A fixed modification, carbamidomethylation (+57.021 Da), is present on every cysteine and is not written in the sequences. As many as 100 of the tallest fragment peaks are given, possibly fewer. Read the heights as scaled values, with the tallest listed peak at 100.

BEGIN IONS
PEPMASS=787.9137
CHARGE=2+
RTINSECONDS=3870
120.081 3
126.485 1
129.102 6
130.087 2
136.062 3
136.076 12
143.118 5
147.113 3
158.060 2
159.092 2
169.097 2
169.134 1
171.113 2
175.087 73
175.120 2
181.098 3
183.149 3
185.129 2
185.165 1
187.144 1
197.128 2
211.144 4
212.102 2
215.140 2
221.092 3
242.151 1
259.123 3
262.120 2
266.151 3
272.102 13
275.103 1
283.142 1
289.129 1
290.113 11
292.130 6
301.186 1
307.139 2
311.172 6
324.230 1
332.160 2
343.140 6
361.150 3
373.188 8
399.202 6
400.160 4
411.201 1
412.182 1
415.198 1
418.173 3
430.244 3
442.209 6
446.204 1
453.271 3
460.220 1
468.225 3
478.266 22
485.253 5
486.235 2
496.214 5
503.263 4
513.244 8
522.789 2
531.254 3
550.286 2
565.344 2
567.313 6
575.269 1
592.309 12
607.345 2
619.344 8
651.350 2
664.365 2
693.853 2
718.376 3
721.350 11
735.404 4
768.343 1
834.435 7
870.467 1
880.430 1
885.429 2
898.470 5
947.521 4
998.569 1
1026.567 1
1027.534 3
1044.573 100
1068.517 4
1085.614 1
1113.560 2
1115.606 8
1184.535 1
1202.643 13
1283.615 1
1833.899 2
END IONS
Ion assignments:
y1 147.113
y4 478.266
y5 592.309
y6 721.350
y7 834.435
y8 947.521
y9 1044.573
y9++ 522.789
y10 1115.606
y11 1202.643
b2 171.113
b3 373.188
b4 460.220
b5 531.254
y1-H2O 129.102
y1-NH3 130.087
y9-H2O 1026.567
y12-H2O++ 693.853
b4-H2O 442.209
b5-H2O 513.244
a2 143.118
a5 503.263
int AP 169.097
int PL-CO 183.149
int PL 211.144
int NP 212.102
int W[Oxidation]S-CO 262.120
int W[Oxidation]S-H2O 272.102
int NPA 283.142
int W[Oxidation]S 290.113
int PLI 324.230
int PAY 332.160
int W[Oxidation]SA-H2O 343.140
int W[Oxidation]SA 361.150
int ENPA 412.182
int NPAY 446.204
int PLIE 453.271
int PLIEN 567.313
int PLIENP 664.365
imm(Y) 136.076
imm(W) 159.092
Proposed peptides:
1. GIW[Oxidation]SAPLIENPAYK, probability 90%
Elemental formula: C74H111N17O21
Calculated monoisotopic mass: 1573.8140 Da
Error: -0.8 ppm
Explained intensity: 60%
Backbone bonds with an ion: 10 of 13
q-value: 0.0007
From protein: Calcium-binding protein cnx1 (SMACR_04852, A0A8S8ZU24)
Location: 369-382
Precursor neutral mass: 1573.813 Da
Order not shown by the fragments: G1-I2, P11-Y13

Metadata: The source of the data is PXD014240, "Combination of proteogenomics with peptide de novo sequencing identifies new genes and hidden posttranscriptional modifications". Sampled organism(s): Sordaria macrospora. Experimental condition: strain: R19027 (wild type); genotype: wild type; genome: PRJNA391581; material: mycelium; time: 7 days; medium: BMM liquid medium; method: trypsin digestion, pH 8. Cleavage enzyme: trypsin.